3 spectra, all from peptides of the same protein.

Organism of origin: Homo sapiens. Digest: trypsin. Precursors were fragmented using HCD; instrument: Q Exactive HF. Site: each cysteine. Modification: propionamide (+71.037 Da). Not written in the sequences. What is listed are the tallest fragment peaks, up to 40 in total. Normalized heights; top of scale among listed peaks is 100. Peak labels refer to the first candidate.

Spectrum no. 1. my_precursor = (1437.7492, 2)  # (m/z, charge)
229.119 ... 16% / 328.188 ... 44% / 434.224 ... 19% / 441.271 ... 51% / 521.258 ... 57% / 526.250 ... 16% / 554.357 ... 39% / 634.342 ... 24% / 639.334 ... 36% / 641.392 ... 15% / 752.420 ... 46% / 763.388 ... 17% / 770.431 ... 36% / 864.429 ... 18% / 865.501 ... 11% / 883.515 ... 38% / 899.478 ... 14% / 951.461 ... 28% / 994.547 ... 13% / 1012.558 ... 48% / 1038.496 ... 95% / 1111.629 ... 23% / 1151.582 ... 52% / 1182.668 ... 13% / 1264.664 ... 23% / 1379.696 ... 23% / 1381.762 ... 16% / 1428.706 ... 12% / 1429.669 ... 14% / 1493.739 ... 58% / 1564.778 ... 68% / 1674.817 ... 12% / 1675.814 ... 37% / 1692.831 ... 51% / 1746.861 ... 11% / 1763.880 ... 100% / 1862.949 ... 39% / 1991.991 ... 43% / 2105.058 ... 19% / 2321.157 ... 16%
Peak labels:
y4 434.224
y5 +S 521.258
y6 +I 634.342
y7 +E 763.388
y8 +T 864.429
y9 +S 951.461
y10 +S 1038.496
y11 +I 1151.582
y12 +I 1264.664
y13 +D 1379.696
y14 +N 1493.739
y15 +A 1564.778
y16 +Q 1692.831
y17 +A 1763.880
y18 +V 1862.949
y19 +E 1991.991
y20 +I 2105.058
y22 +SE 2321.157
b2 +DL 229.119
b3 +V 328.188
b4 +L 441.271
b5 +L 554.357
b6 +S 641.392
b7 +E 770.431
b8 +I 883.515
b9 +E 1012.558
b10 +V 1111.629
b11 +A 1182.668
b13 +QA 1381.762
y16-H2O 1674.817
y16-NH3 1675.814
y17-NH3 1746.861
b7-H2O 752.420
b8-H2O 865.501
b9-H2O 994.547
Hits:
#1 DLVLLSEIEVAQANDIISSTEISSAEK (0.99)

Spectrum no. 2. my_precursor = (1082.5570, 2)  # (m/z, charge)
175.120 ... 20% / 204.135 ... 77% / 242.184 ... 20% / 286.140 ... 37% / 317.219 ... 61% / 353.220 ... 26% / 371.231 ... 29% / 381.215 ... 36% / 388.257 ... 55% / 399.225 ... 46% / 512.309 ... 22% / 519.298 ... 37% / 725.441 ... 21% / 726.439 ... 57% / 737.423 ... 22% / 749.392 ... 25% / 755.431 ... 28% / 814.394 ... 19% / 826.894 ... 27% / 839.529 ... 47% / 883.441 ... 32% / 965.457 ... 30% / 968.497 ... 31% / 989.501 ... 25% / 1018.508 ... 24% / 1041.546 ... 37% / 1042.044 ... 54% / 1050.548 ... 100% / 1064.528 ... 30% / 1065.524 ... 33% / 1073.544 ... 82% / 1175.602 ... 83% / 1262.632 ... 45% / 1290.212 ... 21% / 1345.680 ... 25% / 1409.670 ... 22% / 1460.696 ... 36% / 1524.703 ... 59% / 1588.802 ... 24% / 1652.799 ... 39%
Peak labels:
y2 +GK 204.135
y3 +L 317.219
y4 +A 388.257
y5 +M 519.298
y7 +TE 749.392
y9 +SE 965.457
y11 +PL 1175.602
y12 +S 1262.632
y13 +M[+15.9949] 1409.670
y14 +D 1524.703
y15 +K 1652.799
y15^2 826.894
y16^2 +L 883.441
y18^2 +GL 968.497
b3 +EVG 286.140
b4 +L 399.225
b5 +L 512.309
b7 +KD 755.431
b9 +M[+15.9949]S 989.501
y4-NH3 371.231
y14-CH4SO 1460.696
y15-CH4SO 1588.802
b4-H2O 381.215
b7-H2O 737.423
b15-H2O^2 814.394
prec-CH4SO^2 1050.548
prec-H2O^2 1073.544
Hits:
#1 EVGLLKDM[+15.9949]SPLSETEMALGK (0.99)

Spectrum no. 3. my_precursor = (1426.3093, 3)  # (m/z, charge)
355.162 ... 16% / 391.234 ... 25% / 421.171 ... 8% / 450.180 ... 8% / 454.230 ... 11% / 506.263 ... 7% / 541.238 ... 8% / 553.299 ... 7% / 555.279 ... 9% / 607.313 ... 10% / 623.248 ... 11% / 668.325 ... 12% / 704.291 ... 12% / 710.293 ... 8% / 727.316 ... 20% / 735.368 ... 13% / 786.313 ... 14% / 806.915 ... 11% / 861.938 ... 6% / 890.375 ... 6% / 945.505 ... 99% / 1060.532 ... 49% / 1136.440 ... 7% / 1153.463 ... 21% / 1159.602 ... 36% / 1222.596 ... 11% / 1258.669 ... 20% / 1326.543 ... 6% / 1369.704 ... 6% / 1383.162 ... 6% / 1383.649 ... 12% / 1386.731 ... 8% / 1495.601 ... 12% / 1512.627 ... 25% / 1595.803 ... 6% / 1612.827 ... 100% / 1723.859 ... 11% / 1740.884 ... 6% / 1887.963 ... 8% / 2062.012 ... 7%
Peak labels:
y3 +PFK 391.234
y4 +D 506.263
y5 +T 607.313
y6 +Q 735.368
y8 +PI 945.505
y9 +D 1060.532
y10 +V 1159.602
y11 +V 1258.669
y12 +Q 1386.731
y14 +PE 1612.827
y14^2 806.915
y15 +Q 1740.884
y16 +F 1887.963
y17 +C 2062.012
b5 623.248
b6 +Y 786.313
b11 1326.543
b12 +W 1512.627
y12-NH3 1369.704
y14-NH3 1595.803
y15-NH3 1723.859
y15-H2O^2 861.938
b12-NH3 1495.601
int(QPE) 355.162
int(YQE) 421.171
int(CFQ) 450.180
int(PEQV) 454.230
int(PNSQN) 541.238
int(PEQVV) 553.299
int(PIQTD) 555.279
int(PEQVVD) 668.325
int(PEDTNF) 704.291
int(PNSQNW) 727.316
Hits:
#1 MAYQEYPNSQNWPEDTNFCFQPEQVVDPIQTDPFK (0.99)

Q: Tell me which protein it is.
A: Microtubule-associated protein 4 (MAP4, P27816).

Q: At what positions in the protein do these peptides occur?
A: MAYQEYPNSQNWPEDTNFCFQPEQVVDPIQTDPFK (108-142), DLVLLSEIEVAQANDIISSTEISSAEK (409-435), EVGLLKDMSPLSETEMALGK (499-518).

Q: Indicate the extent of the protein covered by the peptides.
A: The sequence coverage is 82 of 1152 residues, equal to 7%.